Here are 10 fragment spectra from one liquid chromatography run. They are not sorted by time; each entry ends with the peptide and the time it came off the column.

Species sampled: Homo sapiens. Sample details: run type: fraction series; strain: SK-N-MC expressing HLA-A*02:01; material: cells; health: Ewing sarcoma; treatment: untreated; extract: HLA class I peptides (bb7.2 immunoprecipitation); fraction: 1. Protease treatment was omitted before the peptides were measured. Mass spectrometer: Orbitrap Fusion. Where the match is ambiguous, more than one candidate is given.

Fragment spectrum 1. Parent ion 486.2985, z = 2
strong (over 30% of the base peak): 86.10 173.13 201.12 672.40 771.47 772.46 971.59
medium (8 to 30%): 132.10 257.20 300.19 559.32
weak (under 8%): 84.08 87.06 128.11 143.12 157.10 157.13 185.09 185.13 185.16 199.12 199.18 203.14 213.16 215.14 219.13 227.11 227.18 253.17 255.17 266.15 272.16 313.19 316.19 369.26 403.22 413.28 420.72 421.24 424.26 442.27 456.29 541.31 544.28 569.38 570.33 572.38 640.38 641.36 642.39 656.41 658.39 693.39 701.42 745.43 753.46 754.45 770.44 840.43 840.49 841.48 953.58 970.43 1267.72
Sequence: SLVIRSPSL
Chance of being right: 0.99
Peaks accounted for: {"L/I immonium": 86.10, "y1": 132.10, "internal-SP-CO": 157.10, "a2": 173.13, "internal-SP": 185.09, "internal-LV-CO": 185.16, "b2": 201.12, "internal-LV": 213.16, "y2": 219.13, "b3": 300.19, "y3": 316.19, "internal-VIR": 369.26, "y4": 403.22, "b4": 413.28, "internal-VIRS": 456.29, "y5-H2O": 541.31, "y5": 559.32, "b5": 569.38, "b6": 656.41, "y6": 672.40, "b7": 753.46, "y7-NH3": 754.45, "y7": 771.47, "b8": 840.49, "p": 971.59}
Recorded at 61.0 min

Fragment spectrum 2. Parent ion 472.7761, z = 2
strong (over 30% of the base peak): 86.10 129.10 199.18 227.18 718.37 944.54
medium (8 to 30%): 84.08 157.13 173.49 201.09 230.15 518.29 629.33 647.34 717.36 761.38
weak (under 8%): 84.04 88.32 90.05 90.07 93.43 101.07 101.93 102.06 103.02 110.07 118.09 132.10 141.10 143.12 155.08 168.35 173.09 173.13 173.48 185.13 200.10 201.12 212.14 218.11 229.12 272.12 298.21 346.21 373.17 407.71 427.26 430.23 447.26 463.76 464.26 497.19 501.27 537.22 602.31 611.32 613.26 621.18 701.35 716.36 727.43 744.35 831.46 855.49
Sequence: LLAEATKQA
Chance of being right: 0.99
Peaks accounted for: {"E-H2O immonium": 84.04, "K-NH3 immonium": 84.08, "L/I immonium": 86.10, "y1": 90.05, "Q immonium": 101.07, "E immonium": 102.06, "internal-AT-H2O": 155.08, "internal-LA-CO": 157.13, "internal-AT": 173.09, "internal-LA": 185.13, "a2": 199.18, "y2-H2O": 200.10, "y2-NH3": 201.09, "internal-TK-H2O": 212.14, "y2": 218.11, "b2": 227.18, "internal-TK": 230.15, "internal-AEA": 272.12, "b3": 298.21, "y3": 346.21, "internal-AEAT": 373.17, "b4": 427.26, "y4-NH3": 430.23, "y4": 447.26, "p-NH3^2": 464.26, "y5-NH3": 501.27, "y5": 518.29, "y6-H2O": 629.33, "y6": 647.34, "y7-NH3": 701.35, "y7": 718.37, "b7": 727.43, "y8": 831.46, "b8": 855.49, "p": 944.54}
Recorded at 30.2 min

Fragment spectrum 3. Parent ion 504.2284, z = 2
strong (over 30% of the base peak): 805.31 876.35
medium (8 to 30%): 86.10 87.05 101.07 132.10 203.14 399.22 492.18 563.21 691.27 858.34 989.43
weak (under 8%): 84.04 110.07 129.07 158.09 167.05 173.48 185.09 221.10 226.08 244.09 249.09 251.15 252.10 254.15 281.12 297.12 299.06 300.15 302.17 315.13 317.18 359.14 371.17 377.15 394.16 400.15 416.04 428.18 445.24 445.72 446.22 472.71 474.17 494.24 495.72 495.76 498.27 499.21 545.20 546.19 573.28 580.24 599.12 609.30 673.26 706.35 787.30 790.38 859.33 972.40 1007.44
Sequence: M[+15.9949]TQDAQNAL
Chance of being right: 0.99
Peaks accounted for: {"L/I immonium": 86.10, "N immonium": 87.05, "Q immonium": 101.07, "y1": 132.10, "b2-CH4SO": 185.09, "y2": 203.14, "a2": 221.10, "internal-QD": 244.09, "b2": 249.09, "y3-NH3": 300.15, "internal-QDA": 315.13, "y3": 317.18, "b3-H2O": 359.14, "b3": 377.15, "b4-CH4SO": 428.18, "y4": 445.24, "b4-H2O": 474.17, "b4": 492.18, "p-NH3^2": 495.72, "b5-H2O": 545.20, "b5-NH3": 546.19, "b5": 563.21, "b6-H2O": 673.26, "b6": 691.27, "b7-H2O": 787.30, "b7": 805.31, "b8-H2O": 858.34, "b8-NH3": 859.33, "b8": 876.35}
Recorded at 33.5 min

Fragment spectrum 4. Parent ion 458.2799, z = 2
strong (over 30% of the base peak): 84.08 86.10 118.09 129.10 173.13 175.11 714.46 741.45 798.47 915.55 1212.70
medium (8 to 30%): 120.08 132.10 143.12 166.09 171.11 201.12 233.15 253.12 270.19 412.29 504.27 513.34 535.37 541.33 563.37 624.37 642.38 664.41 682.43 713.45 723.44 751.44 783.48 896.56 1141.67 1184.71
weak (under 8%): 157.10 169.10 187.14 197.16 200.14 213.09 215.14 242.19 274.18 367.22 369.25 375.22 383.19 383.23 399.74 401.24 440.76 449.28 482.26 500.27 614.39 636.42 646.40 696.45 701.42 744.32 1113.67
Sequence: KIGLETVGV
Chance of being right: 0.99
Peaks accounted for: {"K-NH3 immonium": 84.08, "L/I immonium": 86.10, "y1": 118.09, "y2-H2O": 157.10, "y2": 175.11, "b2": 242.19, "y3": 274.18, "y4": 375.22, "b8^2": 399.74, "b4": 412.29, "y5": 504.27, "a5": 513.34, "b5": 541.33, "a6": 614.39, "b6-H2O": 624.37, "b6": 642.38, "a7": 713.45, "b7-H2O": 723.44, "b7": 741.45, "b8": 798.47, "p": 915.55}
Recorded at 59.5 min

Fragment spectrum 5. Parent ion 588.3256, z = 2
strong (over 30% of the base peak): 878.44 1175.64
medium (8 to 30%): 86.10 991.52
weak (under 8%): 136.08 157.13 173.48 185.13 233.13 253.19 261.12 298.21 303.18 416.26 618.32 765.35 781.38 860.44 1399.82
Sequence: ALIPYSDQRL
Chance of being right: 0.99
Peaks accounted for: {"L/I immonium": 86.10, "Y immonium": 136.08, "a2": 157.13, "b2": 185.13, "internal-PY-CO": 233.13, "internal-PY": 261.12, "b3": 298.21, "y3": 416.26, "y5": 618.32, "y6": 781.38, "y7": 878.44, "y8": 991.52, "p": 1175.64}
Recorded at 65.3 min

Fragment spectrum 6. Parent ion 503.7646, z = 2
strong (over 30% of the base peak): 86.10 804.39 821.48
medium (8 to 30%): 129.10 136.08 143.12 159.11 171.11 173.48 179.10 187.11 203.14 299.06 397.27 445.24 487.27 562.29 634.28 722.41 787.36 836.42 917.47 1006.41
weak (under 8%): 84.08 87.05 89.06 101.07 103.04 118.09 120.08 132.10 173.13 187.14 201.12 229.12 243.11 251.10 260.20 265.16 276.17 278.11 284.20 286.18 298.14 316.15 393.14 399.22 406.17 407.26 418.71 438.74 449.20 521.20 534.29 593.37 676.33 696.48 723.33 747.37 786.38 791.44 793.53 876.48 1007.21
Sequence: GLIDYNQLA
Chance of being right: 0.99
Peaks accounted for: {"L/I immonium": 86.10, "N immonium": 87.05, "Q immonium": 101.07, "Y immonium": 136.08, "a2": 143.12, "b2": 171.11, "internal-ID-CO": 201.12, "y2": 203.14, "internal-ID": 229.12, "internal-NQ": 243.11, "internal-YN": 278.11, "b3": 284.20, "internal-DYN": 393.14, "b4": 399.22, "internal-YNQ": 406.17, "y4": 445.24, "internal-DYNQ": 521.20, "a5": 534.29, "b5": 562.29, "b6": 676.33, "y6": 723.33, "b7-H2O": 786.38, "b7-NH3": 787.36, "b7": 804.39, "y7": 836.42, "b8": 917.47}
Another precursor seems to contribute: SVVESVFKL, 2+, precursor 504.29. Ions: y1 132.10, b2 187.11, y2 260.20, b3 286.18, y3 407.26, y5 593.37, y6 722.41, y7 821.48, b8 876.48
Recorded at 79.5 min

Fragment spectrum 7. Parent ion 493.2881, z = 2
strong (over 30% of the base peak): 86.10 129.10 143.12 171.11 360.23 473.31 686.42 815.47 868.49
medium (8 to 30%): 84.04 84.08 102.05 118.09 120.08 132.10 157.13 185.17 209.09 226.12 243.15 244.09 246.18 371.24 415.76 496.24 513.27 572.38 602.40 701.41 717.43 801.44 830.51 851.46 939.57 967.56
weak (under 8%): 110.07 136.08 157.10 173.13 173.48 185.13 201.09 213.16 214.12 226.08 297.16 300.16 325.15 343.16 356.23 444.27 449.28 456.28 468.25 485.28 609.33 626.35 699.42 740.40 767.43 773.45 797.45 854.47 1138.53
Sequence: GLENVINKV
Chance of being right: 0.99
Peaks accounted for: {"E-H2O immonium": 84.04, "K-NH3 immonium": 84.08, "L/I immonium": 86.10, "E immonium": 102.05, "y1": 118.09, "a2": 143.12, "b2": 171.11, "internal-VI-CO": 185.17, "internal-VI": 213.16, "internal-NV": 214.12, "internal-EN-H2O": 226.08, "internal-NK": 243.15, "internal-EN": 244.09, "y2": 246.18, "b3": 300.16, "internal-ENV-H2O": 325.15, "internal-ENV": 343.16, "internal-INK": 356.23, "y3": 360.23, "y4-NH3": 456.28, "y4": 473.31, "a5": 485.28, "b5-NH3": 496.24, "b5": 513.27, "y5": 572.38, "b6-NH3": 609.33, "b6": 626.35, "y6": 686.42, "b7": 740.40, "y7-H2O": 797.45, "y7": 815.47, "b8-NH3": 851.46, "b8": 868.49}
Recorded at 59.4 min

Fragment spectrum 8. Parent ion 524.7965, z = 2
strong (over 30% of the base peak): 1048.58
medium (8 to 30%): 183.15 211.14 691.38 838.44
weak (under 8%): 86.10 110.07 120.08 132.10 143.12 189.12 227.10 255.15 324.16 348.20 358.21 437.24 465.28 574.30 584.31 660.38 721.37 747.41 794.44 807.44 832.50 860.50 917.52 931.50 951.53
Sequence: PLFPEPLHV
Chance of being right: 0.99
Peaks accounted for: {"L/I immonium": 86.10, "H immonium": 110.07, "F immonium": 120.08, "a2": 183.15, "b2": 211.14, "internal-PE": 227.10, "y2": 255.15, "internal-PEP": 324.16, "internal-PLH": 348.20, "b3": 358.21, "internal-PEPL": 437.24, "y4": 465.28, "internal-PEPLH": 574.30, "b5": 584.31, "y6": 691.38, "b7": 794.44, "y7": 838.44, "b8": 931.50, "y8": 951.53, "p": 1048.58}
Recorded at 81.8 min

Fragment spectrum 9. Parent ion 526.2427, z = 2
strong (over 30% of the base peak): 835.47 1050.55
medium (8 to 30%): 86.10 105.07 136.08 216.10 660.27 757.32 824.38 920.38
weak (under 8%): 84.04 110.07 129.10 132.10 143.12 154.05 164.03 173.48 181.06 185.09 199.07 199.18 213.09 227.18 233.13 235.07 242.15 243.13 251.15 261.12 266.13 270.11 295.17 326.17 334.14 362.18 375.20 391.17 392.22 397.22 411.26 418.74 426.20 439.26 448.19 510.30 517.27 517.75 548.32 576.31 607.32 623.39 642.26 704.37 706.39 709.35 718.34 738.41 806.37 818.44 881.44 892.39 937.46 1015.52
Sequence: SM[+15.9949]VGGPDPYL
Chance of being right: 0.99
Peaks accounted for: {"L/I immonium": 86.10, "y1": 132.10, "Y immonium": 136.08, "b2": 235.07, "internal-GPD": 270.11, "y2": 295.17, "b3": 334.14, "b4": 391.17, "y3": 392.22, "b5": 448.19, "b7-H2O": 642.26, "b7": 660.27, "y7": 718.34, "b8": 757.32, "a9": 892.39, "b9": 920.38}
Another precursor seems to contribute: SQPDLLHQL, 2+, precursor 525.78. Ions: b2 216.10, y3 397.22, y4 510.30, y5 623.39, y6 738.41, y7 835.47
Recorded at 64.5 min

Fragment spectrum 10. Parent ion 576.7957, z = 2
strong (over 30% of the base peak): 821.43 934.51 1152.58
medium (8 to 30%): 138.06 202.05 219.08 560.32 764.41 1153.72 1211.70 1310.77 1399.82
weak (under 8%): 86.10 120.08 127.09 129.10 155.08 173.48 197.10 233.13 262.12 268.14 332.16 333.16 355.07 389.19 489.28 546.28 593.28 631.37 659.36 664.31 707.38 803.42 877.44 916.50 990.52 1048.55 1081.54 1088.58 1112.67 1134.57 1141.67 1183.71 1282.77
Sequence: AM[+15.9949]IGGFAGRIGS
Chance of being right: 0.99
Peaks accounted for: {"L/I immonium": 86.10, "F immonium": 120.08, "b2-CH4SO": 155.08, "b2": 219.08, "internal-GGF": 262.12, "b3": 332.16, "internal-GGFA": 333.16, "b4": 389.19, "y5": 489.28, "y6": 560.32, "b6": 593.28, "b7": 664.31, "y7": 707.38, "y8": 764.41, "y9-H2O": 803.42, "y9": 821.43, "b9": 877.44, "y10-H2O": 916.50, "y10": 934.51, "b10": 990.52, "y11": 1081.54, "p": 1152.58}
Recorded at 52.7 min